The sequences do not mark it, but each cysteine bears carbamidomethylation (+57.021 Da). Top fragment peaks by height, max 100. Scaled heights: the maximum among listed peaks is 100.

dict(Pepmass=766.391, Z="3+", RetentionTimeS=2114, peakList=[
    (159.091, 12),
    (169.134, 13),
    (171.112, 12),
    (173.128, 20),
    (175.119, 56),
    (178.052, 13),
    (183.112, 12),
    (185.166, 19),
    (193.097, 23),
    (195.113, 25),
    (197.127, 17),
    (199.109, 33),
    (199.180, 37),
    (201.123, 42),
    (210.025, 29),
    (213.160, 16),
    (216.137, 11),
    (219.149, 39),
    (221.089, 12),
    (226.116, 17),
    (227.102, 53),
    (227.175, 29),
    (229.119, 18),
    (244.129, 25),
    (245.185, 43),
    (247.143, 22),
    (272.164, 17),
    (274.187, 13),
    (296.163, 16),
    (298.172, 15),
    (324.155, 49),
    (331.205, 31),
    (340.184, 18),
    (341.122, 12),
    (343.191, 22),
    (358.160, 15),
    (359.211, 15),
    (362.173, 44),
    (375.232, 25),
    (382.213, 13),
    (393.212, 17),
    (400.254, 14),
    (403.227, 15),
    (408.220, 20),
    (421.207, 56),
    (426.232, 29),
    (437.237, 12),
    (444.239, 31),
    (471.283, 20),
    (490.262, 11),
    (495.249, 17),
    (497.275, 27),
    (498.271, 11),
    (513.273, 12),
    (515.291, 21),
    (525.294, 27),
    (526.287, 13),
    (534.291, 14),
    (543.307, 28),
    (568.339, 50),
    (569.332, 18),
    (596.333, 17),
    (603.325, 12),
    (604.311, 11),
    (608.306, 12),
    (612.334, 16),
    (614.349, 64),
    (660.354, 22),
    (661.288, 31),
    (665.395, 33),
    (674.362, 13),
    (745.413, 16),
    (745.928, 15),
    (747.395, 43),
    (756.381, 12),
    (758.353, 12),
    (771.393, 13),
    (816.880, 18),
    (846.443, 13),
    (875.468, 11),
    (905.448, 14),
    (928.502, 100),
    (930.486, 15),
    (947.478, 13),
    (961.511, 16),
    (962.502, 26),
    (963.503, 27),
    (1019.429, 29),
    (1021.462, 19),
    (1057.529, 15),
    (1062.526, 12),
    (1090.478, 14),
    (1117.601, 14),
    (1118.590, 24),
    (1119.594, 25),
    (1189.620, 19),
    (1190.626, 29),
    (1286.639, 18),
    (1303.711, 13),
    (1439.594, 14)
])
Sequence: VDKTVAPSTCSKPTCPPPELL
Confidence: highly likely, 85%
Other possibilities: something else (less likely, 15%)
Mods: only the fixed ones
Calculated monoisotopic mass: 2296.1443 Da
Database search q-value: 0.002
Peptide ends: one end was not made by the enzyme
Order taken from the database: V1-K3, P7-C15, P18-E19
Interpreted peaks: y2-H2O at 227.175, y2 at 245.185, b5++ at 272.164, b3 at 343.191, b4-H2O at 426.232, b4 at 444.239, y4 at 471.283, b5-H2O at 525.294, b5-NH3 at 526.287, b5 at 543.307, y5 at 568.339, b6-H2O at 596.333, b6 at 614.349, y6 at 665.395, b15++ at 816.880

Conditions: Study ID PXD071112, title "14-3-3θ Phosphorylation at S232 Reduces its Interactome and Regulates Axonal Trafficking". Organism of origin: Mus musculus. Sample details: material: cerebral cortex; genotype: Cre control; sex: female; time: 3 months of age; extract: anti-14-3-3θ immunoprecipitation. Protease used: trypsin. How were the spectra acquired? On LTQ Orbitrap Velos, using HCD.